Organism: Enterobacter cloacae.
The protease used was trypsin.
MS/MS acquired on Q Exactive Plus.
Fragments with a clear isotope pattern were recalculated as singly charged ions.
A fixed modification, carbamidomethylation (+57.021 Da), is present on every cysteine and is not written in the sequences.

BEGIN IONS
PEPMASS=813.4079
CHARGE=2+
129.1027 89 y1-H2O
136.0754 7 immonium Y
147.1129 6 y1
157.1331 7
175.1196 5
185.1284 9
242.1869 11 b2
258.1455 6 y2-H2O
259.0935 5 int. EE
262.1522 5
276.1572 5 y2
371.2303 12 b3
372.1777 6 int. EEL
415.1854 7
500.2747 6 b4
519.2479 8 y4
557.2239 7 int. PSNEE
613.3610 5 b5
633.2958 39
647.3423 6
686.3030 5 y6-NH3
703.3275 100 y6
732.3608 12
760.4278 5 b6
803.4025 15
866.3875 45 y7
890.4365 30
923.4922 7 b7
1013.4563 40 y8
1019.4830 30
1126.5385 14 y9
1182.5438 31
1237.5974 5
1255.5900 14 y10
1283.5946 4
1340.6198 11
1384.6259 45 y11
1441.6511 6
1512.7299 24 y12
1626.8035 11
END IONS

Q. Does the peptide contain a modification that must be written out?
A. No, none.

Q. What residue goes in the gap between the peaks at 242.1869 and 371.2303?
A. The spacing of 129.0434 matches glutamate (E), whose residue mass is 129.0426.

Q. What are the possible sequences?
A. IKEELFYPSNEEK 0.99

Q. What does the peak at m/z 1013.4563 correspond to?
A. At m/z 1013.4563 the ion is y8, which denotes the last 8 residues (FYPSNEEK), charge 1+.